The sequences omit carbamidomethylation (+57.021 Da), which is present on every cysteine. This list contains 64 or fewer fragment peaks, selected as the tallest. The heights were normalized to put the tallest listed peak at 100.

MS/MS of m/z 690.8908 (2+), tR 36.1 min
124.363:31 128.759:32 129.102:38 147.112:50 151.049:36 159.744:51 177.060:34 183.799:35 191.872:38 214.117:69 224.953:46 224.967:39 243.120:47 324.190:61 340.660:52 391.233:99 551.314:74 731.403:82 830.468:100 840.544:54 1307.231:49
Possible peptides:
* [-17.0265]-QLVNLVNDNIKK [probable, 90%]
Molecular formula: C61H105N17O19
Calculated monoisotopic mass: 1379.7773 Da
Precursor error: -7.4 ppm
Bonds covered: 4 of 11
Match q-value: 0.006
Identified fragments: 129.102 y1-H2O, 147.112 y1, 324.190 b3, 551.314 b5, 731.403 y6, 830.468 y7

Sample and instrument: This sample is of Flavobacterium johnsoniae UW101 origin. Experimental condition: strain: UW101; material: soluble fraction; extract: SDS-PAGE gel bands, trypsin digest. Cleaved with trypsin. MS used: Orbitrap Fusion Lumos.